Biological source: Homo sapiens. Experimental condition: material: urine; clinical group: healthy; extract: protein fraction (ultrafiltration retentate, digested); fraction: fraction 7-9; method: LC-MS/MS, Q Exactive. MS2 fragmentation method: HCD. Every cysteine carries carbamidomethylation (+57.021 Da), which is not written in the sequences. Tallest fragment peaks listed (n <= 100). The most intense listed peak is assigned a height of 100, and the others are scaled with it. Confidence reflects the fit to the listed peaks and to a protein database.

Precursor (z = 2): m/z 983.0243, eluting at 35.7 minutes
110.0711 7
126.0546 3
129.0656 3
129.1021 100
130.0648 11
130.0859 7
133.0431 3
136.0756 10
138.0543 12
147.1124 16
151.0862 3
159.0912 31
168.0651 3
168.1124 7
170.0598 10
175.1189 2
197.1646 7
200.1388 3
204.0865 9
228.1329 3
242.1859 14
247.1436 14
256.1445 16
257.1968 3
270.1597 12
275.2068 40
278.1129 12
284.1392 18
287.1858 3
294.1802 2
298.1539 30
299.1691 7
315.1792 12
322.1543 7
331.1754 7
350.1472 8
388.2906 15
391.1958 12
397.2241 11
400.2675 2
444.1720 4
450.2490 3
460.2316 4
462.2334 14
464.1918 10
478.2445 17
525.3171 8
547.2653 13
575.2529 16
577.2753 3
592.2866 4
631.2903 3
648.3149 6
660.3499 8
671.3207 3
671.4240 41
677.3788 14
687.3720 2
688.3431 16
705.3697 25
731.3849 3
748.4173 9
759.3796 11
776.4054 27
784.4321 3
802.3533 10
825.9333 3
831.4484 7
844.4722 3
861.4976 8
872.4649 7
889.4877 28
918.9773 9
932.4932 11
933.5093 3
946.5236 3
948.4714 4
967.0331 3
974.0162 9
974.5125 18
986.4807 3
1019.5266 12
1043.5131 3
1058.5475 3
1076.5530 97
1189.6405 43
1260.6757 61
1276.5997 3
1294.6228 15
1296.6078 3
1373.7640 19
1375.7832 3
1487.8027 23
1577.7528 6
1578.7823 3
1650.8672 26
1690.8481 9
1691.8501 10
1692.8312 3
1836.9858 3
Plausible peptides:
1) KWYNLAIGSTCPWLKK | 99%
Mods: only the fixed ones; Elemental formula: C93H141N23O22S; Calculated mass: 1964.0342 Da; Precursor mass error: -0.1 ppm; Protein: Protein AMBP (AMBP, P02760); Neutral mass: 1964.034 Da; Order taken from the database: P12-W13
Ion assignments: y_1 (147.1124), y_2 (275.2068), y_3 (388.2906), y_5 (671.4240), y_6 (831.4484), y_7 (932.4932), y_8 (1019.5266), y_9 (1076.5530), y_10 (1189.6405), y_11 (1260.6757), y_12 (1373.7640), y_12(2+) (687.3720), y_13 (1487.8027), y_14 (1650.8672), y_14(2+) (825.9333), y_15(2+) (918.9773), b_2 (315.1792), b_3 (478.2445), b_4 (592.2866), b_5 (705.3697), b_6 (776.4054), b_7 (889.4877), b_8 (946.5236), b_11 (1294.6228), b_13 (1577.7528), b_14 (1690.8481), y_1-H2O (129.1021), y_1-NH3 (130.0859), y_2-H2O (257.1968), y_9-H2O (1058.5475), b_2-NH3 (298.1539), b_3-H2O (460.2316), b_4-NH3 (575.2529), b_5-NH3 (688.3431), b_6-NH3 (759.3796), b_7-NH3 (872.4649), b_11-H2O (1276.5997), a_2 (287.1858), a_3 (450.2490), a_5 (677.3788), a_6 (748.4173), a_7 (861.4976), precursor-H2O(2+) (974.0162), precursor-NH3(2+) (974.5125), int NL-CO (200.1388), int NL (228.1329), int LK (242.1859), int PW-CO (256.1445), int YN (278.1129), int PW (284.1392), int NLA (299.1691), int WY-CO (322.1543), int WY (350.1472), int YNL (391.1958), int PWL (397.2241), int CPW (444.1720), int YNLA (462.2334), int WYN (464.1918), int PWLK (525.3171), int WYNL (577.2753), immonium C(cam) (133.0431), immonium Y (136.0756), immonium W (159.0912), b_14 isotope (1691.8501)